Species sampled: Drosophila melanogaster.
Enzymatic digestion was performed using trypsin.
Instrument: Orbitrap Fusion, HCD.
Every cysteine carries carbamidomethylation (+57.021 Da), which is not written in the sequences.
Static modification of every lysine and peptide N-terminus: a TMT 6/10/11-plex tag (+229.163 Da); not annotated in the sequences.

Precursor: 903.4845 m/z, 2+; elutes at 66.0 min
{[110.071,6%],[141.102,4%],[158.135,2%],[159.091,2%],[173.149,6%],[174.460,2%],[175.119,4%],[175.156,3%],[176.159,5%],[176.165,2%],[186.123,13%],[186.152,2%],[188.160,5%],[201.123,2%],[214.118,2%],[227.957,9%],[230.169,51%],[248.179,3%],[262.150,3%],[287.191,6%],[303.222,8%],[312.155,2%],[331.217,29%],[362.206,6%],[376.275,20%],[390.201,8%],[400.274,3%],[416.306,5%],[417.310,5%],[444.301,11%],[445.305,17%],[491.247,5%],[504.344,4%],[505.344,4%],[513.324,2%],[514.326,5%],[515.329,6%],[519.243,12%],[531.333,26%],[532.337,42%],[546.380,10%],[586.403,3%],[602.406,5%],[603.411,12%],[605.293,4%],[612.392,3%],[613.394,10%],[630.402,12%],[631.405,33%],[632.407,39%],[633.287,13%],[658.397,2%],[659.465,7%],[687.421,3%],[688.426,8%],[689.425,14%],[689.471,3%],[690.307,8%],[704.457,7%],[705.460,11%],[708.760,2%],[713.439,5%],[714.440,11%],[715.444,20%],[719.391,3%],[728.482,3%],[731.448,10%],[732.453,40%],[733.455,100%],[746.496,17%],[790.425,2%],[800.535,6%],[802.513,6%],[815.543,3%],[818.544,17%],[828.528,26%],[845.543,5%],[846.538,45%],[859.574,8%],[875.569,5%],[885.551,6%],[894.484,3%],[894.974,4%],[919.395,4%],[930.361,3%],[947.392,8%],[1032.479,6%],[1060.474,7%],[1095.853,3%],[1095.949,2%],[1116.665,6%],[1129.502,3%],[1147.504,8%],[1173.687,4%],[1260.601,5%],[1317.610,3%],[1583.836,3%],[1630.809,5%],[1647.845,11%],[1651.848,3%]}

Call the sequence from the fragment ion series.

The neutral mass calculated from the precursor m/z 903.4845 and charge 2+ is 1804.954 Da.

y ions, from the C-terminus, starting at water plus a proton (19.018):
y1 376.275: +357.257 = K(+229.16)
y3 546.380: +170.105 = a gap (could be A + V, or G + L/I, in either order)
y4 659.465: +113.085 = L/I
y5 746.496: +87.031 = S
y6 859.574: +113.078 = L/I
y8 1116.665: +257.091 = a gap (could be C(+57.02) + P, or E + Q, in either order)
y9 1173.687: +57.022 = G
From the final y ion to the whole peptide (MH+): 632.27 = an open gap

b ladder as read from the N-terminus, with a proton (1.007) as the base:
b1 390.201: +389.194 = C(+57.02) with the terminal +229.16
b2 519.243: +129.042 = E
b3 633.287: +114.044 = N
b4 690.307: +57.020 = G
b6 947.392: +257.085 = a gap (could be C(+57.02) + P, or E + Q, in either order)
b7 1060.474: +113.082 = L/I
b8 1147.504: +87.030 = S
b9 1260.601: +113.097 = L/I
b10 1317.610: +57.009 = G
From: last b ion; to: whole peptide (MH+ - H2O); difference: 470.34 = a gap (could be K(+229.16) + L/I, in either order)

The complement of y 376.275 lies 113.08 from b 1317.610: L/I

Reading, N- to C-terminus: CENG(257.085 Da)LSLGLK (unresolved stretches are given as masses). Each L may be isoleucine.

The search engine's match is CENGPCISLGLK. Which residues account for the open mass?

257.085 Da is PC[Carbamidomethyl], whose residues add up to 257.083.
Total: 1804.958 Da calculated, 1804.954 Da from the precursor.

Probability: 0.99
What each peak is: 376.28 [y1], 546.38 [y3], 659.47 [y4], 746.50 [y5], 859.57 [y6], 1116.67 [y8], 1173.69 [y9], 390.20 [b1], 519.24 [b2], 633.29 [b3], 690.31 [b4], 947.39 [b6], 1060.47 [b7], 1147.50 [b8], 1260.60 [b9], 1317.61 [b10], 728.48 [y5-H2O], 930.36 [b6-NH3], 1129.50 [b8-H2O], 362.21 [a1], 491.25 [a2], 605.29 [a3], 919.40 [a6], 1032.48 [a7], 894.48 [precursor-H2O++], 894.97 [precursor-NH3++], 230.17 [cleaved tag]